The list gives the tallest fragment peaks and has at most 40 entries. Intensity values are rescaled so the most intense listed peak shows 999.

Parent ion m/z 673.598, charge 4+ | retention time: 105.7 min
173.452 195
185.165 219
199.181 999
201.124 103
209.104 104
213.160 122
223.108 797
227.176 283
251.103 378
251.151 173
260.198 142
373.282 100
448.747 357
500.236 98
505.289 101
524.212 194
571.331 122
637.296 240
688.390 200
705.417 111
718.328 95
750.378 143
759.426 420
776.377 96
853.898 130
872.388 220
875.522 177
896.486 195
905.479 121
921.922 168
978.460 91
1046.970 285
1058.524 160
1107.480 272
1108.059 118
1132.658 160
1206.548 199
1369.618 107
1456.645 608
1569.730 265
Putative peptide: IISYVSEDRPMYIDIHAAEDLIK (prob. 90%)
Modified residues: none; Formula: C121H191N29O38S; Matched intensity: 34%; Bond coverage: 9 of 22; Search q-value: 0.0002; Source protein: Histidine ammonia-lyase 1 (hutH1, Q8RFC2); Residues: 477-499; Species: Fusobacterium nucleatum; Neutral mass: 2690.363 Da; Order not shown by the fragments: S3-Y4, S6-D14, A18-D20, I22-K23
Peaks accounted for:
173.452 195 n/a
185.165 219 n/a
199.181 999 a_2
201.124 103 n/a
209.104 104 n/a
213.160 122 n/a
223.108 797 n/a
227.176 283 b_2
251.103 378 n/a
251.151 173 n/a
260.198 142 y_2
373.282 100 y_3
448.747 357 y_8^2
500.236 98 n/a
505.289 101 y_9^2
524.212 194 n/a
571.331 122 n/a
637.296 240 n/a
688.390 200 y_6
705.417 111 n/a
718.328 95 n/a
750.378 143 n/a
759.426 420 y_7
776.377 96 n/a
853.898 130 n/a
872.388 220 n/a
875.522 177 n/a
896.486 195 y_8
905.479 121 n/a
921.922 168 n/a
978.460 91 n/a
1046.970 285 n/a
1058.524 160 y_18^2
1107.480 272 n/a
1108.059 118 y_19^2
1132.658 160 n/a
1206.548 199 n/a
1369.618 107 n/a
1456.645 608 n/a
1569.730 265 n/a

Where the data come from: Material from Fusobacterium nucleatum subsp. nucleatum ATCC 23726 was analysed. Recorded for this sample: strain: ATCC 23726; material: cells; genome: NZ_CP028109.1. The protease used was trypsin. MS instrument: Orbitrap Fusion | fragmentation: HCD.